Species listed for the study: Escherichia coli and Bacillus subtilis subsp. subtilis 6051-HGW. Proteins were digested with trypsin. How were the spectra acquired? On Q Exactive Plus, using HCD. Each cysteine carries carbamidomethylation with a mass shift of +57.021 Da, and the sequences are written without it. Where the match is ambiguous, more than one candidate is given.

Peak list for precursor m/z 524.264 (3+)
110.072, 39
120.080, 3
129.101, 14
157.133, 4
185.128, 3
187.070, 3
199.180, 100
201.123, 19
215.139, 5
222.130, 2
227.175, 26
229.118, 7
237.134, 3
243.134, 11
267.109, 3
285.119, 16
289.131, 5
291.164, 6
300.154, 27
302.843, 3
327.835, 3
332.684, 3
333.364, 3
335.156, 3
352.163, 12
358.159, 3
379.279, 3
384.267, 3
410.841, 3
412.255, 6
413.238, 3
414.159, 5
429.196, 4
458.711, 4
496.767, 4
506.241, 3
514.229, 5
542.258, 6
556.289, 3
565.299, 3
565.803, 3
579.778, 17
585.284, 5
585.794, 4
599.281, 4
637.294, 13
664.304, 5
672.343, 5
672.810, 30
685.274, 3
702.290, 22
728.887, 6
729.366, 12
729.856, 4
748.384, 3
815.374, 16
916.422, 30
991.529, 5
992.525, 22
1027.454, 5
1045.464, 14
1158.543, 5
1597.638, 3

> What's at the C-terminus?
E, glutamate.

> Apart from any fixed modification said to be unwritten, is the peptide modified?
Modifications to report: none.

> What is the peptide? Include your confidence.
ILADLETLCKEHE
Confidence: 99%

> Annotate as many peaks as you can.
  285.119 y2+ +HE
  414.159 y3+ +E
  542.258 y4+ +K
  702.290 y5+ +C
  815.374 y6+ +L
  916.422 y7+ +T
  458.711 y7++
  1045.464 y8+ +E
  1158.543 y9+ +L
  579.778 y9++
  637.294 y10++ +D
  672.810 y11++ +A
  227.175 b2+ +IL
  413.238 b4+ +AD
  267.109 y2-H2O+
  1027.454 y8-H2O+
  514.229 y8-H2O++
  664.304 y11-NH3++
  199.180 a2+
  157.133 LA-CO internal
  185.128 LA internal
  201.123 DL-CO internal
  215.139 TL internal
  229.118 DL internal
  243.134 LE internal
  289.131 CK internal
  300.154 LAD internal
  358.159 DLE internal
  429.196 ADLE internal
  110.072 Imm-H

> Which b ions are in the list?
b2 and b4.